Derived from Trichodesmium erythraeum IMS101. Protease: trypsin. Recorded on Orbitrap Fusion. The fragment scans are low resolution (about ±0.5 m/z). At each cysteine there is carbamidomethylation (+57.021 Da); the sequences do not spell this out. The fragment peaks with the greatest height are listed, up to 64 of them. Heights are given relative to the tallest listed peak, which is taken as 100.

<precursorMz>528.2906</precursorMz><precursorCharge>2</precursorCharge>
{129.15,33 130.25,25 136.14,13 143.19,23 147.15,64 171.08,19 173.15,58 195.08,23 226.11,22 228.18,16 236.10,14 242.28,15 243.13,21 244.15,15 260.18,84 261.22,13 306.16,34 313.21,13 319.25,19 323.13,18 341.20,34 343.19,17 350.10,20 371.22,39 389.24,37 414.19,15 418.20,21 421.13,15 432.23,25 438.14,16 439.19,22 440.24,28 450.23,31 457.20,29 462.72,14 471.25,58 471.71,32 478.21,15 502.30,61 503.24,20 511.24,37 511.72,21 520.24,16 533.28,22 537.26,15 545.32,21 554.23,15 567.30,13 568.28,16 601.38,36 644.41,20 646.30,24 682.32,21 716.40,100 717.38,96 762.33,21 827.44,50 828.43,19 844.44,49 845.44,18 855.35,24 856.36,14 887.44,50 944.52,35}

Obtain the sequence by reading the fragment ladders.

In neutral form, the 2+ precursor at m/z 528.2906 has a mass of 1054.567 Da.

The y series goes from the C-terminus, and its starting value is water plus a proton (19.018):
y1 147.15: +128.13 = K/Q
y2 260.18: +113.03 = L/I
y3 389.24: +129.06 = E
y4 502.30: +113.06 = L/I
y5 601.38: +99.08 = V
y6 716.40: +115.02 = D
y7 844.44: +128.04 = K/Q
From the last y ion to the whole peptide (MH+): 211.13 = maybe N + P; order not shown

Together the steps give [211.13 Da](K/Q)DVLEL(K/Q), with each open stretch written as its mass. Each L may be isoleucine.

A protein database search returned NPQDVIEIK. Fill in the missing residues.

NP weighs 211.096, for the gap of 211.13.
Calculated mass 1054.566 Da; observed 1054.567 Da.

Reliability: firm
Matched peaks: 716.40 = y6 | 260.18 = y2 | 147.15 = y1 | 502.30 = y4 | 471.25 = y8^2 | 844.44 = y7 | 389.24 = y3 | 601.38 = y5 | 129.15 = y1-H2O | 195.08 = b2-NH3 | 503.24 = y4 M+1 | 323.13 = b3-NH3 | 845.44 = y7 M+1 | 438.14 = b4-NH3 | 537.26 = b5-NH3 | 554.23 = b5